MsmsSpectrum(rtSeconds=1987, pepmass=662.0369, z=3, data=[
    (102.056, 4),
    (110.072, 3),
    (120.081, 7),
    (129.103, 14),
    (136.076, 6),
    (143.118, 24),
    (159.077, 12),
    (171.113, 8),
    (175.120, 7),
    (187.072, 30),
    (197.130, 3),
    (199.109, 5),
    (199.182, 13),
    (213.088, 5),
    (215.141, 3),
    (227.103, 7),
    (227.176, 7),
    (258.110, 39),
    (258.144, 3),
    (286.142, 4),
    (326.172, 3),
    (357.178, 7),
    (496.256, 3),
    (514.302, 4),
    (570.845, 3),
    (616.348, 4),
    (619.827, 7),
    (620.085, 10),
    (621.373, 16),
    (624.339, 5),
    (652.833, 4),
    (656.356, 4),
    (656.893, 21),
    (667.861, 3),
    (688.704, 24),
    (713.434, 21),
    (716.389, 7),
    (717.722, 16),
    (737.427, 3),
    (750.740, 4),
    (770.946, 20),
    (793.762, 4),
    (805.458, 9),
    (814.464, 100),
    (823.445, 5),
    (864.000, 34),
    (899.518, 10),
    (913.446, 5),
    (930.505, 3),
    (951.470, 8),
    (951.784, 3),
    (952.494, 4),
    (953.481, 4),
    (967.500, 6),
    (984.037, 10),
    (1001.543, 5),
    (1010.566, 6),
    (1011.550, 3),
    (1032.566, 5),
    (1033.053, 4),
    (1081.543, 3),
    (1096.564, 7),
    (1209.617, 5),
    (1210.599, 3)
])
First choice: DAAVSDLATITGQRPVITR, probability 0.99
Chemical formula: C84H146N26O29 | Protein match: Large ribosomal subunit protein uL5 (rplE, A0A1M6G908) | Location: 51-69 | Termini: one end was not made by the enzyme | Stretches of unproven order: D1-A2, T11-T18
Ions assigned: internal AV-CO 143.118, a2 159.077, internal AV 171.113, y1 175.120, b2 187.072, internal PV 197.130, internal TI 215.141, b3 258.110, internal AVS 258.144, b4 357.178, y9 2+ 514.302, y10 2+ 570.845, y11 2+ 621.373, prec-NH3 3+ 656.356, y12 2+ 656.893, y13 2+ 713.434, y14 2+ 770.946, y15-H2O 2+ 805.458, y15 2+ 814.464, y16 2+ 864.000, y17 2+ 899.518

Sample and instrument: Sample source (organism): Desulfofundulus sp. TPOSR. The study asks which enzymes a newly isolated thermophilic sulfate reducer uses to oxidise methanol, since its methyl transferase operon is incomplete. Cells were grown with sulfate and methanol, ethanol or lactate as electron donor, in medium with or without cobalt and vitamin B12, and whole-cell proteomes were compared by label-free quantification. Sample details: strain: TPOSR (DSM 110707); genome: GCF_011393055.1; material: cells; treatment: lactate (20 mM) as electron donor; time: mid-exponential phase. The proteins were cleaved with trypsin. The instrument was Orbitrap Exploris 480, and the fragmentation method was HCD.